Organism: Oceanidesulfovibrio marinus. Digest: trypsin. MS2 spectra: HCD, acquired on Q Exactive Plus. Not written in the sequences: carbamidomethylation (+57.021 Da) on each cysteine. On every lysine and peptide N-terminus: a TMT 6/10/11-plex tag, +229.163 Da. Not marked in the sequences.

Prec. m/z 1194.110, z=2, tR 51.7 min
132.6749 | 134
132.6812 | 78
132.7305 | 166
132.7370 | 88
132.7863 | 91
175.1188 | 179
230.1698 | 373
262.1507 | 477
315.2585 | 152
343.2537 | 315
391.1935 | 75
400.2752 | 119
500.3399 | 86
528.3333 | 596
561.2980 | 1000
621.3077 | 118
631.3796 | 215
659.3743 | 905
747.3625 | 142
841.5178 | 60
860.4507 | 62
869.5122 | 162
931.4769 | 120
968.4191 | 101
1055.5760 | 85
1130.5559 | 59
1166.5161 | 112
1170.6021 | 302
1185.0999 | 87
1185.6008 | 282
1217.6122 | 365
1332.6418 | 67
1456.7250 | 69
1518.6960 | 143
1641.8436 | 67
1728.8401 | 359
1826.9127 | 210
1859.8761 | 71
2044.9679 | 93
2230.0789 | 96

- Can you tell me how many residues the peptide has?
  Residue count: 21.

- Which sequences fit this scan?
  1. LGQMPIGEDASQAIADAVESR - 0.99

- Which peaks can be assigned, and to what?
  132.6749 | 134 [?]
132.6812 | 78 [?]
132.7305 | 166 [?]
132.7370 | 88 [?]
132.7863 | 91 [?]
175.1188 | 179 [y_1]
230.1698 | 373 [cleaved tag]
262.1507 | 477 [y_2]
315.2585 | 152 [a_1]
343.2537 | 315 [b_1]
391.1935 | 75 [y_3]
400.2752 | 119 [b_2]
500.3399 | 86 [a_3]
528.3333 | 596 [b_3]
561.2980 | 1000 [y_5]
621.3077 | 118 [?]
631.3796 | 215 [a_4]
659.3743 | 905 [b_4]
747.3625 | 142 [y_7]
841.5178 | 60 [a_6]
860.4507 | 62 [y_8]
869.5122 | 162 [b_6]
931.4769 | 120 [y_9]
968.4191 | 101 [?]
1055.5760 | 85 [b_8]
1130.5559 | 59 [?]
1166.5161 | 112 [?]
1170.6021 | 302 [b_9]
1185.0999 | 87 [p-H2O^2+]
1185.6008 | 282 [p-NH3^2+]
1217.6122 | 365 [y_12]
1332.6418 | 67 [y_13]
1456.7250 | 69 [b_12]
1518.6960 | 143 [y_15]
1641.8436 | 67 [?]
1728.8401 | 359 [y_17]
1826.9127 | 210 [b_16]
1859.8761 | 71 [y_18]
2044.9679 | 93 [y_20]
2230.0789 | 96 [?]

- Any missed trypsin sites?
  The peptide contains none.